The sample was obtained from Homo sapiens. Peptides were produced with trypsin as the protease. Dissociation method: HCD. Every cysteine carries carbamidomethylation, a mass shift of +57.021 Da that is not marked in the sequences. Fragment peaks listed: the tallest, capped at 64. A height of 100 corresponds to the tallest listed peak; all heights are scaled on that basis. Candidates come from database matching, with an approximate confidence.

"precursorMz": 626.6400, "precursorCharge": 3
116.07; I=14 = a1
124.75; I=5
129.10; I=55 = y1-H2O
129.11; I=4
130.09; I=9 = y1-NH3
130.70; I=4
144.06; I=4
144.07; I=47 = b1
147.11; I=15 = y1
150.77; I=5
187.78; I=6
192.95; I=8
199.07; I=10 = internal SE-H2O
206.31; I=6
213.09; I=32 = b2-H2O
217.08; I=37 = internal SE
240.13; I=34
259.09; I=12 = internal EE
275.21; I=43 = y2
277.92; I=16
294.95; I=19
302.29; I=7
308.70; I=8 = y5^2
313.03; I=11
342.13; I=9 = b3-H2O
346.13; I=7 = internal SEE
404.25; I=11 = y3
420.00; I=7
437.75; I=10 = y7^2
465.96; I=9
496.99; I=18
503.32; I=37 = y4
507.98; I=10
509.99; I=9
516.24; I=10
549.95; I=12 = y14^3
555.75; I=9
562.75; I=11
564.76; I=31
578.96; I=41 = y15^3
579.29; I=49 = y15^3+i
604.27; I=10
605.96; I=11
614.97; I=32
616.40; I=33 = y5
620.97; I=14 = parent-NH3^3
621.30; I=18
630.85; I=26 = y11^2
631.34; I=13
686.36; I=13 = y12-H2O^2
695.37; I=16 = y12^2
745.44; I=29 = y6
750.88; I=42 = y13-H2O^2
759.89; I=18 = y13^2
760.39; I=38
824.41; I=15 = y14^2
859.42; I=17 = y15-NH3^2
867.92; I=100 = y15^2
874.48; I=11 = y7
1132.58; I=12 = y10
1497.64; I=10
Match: (ac)-TSEEEKNGSEELVEKK
Confidence in the match: secure, 99%
Modifications: acetylation on the N-terminus; Chemical formula: C77H128N20O34; Backbone bonds with an ion: 13 of 15